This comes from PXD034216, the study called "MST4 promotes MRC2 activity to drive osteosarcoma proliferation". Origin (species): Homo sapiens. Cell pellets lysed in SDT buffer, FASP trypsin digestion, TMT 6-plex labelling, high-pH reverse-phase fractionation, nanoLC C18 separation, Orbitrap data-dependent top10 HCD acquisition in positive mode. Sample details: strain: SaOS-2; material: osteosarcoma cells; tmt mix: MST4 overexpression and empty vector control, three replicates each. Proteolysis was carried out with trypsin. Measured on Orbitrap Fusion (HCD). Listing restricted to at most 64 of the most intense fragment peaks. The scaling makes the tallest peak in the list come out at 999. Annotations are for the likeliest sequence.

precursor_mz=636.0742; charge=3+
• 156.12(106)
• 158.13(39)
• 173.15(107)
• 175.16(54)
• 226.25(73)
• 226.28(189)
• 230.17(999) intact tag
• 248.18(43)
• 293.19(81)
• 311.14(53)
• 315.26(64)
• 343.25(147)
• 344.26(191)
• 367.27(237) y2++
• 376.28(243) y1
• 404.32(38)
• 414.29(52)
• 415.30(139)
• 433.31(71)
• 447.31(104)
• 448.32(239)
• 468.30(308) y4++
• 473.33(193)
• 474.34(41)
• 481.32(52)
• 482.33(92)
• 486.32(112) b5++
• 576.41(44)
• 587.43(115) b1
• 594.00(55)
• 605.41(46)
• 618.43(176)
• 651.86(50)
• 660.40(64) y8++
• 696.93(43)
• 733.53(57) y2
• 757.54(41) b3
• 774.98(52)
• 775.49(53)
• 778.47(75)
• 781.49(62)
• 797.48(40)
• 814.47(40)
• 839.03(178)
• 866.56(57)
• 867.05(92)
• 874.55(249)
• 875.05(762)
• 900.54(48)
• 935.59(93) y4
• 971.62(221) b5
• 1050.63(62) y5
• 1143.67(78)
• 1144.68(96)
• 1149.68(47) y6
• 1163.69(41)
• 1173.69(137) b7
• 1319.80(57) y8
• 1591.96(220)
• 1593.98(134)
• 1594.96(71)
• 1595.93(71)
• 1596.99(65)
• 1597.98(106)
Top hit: [TMT6plex]-K[TMT6plex]AVVDSDK[TMT6plex]K[TMT6plex]
Reliability: near certain, 99%
Modifications: a TMT 6/10/11-plex tag on the N-terminus, a TMT 6/10/11-plex tag on K1, a TMT 6/10/11-plex tag on K8 and a TMT 6/10/11-plex tag on K9; Chemical formula: C74[13C]16H156N16[15N]4O23; Calculated mass: 1905.2070 Da; Backbone bonds with an ion: 6 of 8; Protein: Probable ATP-dependent RNA helicase DDX46 (DDX46, Q7L014); Taxon: Homo sapiens; Residues whose order the peaks leave open: A2-V3, S6-D7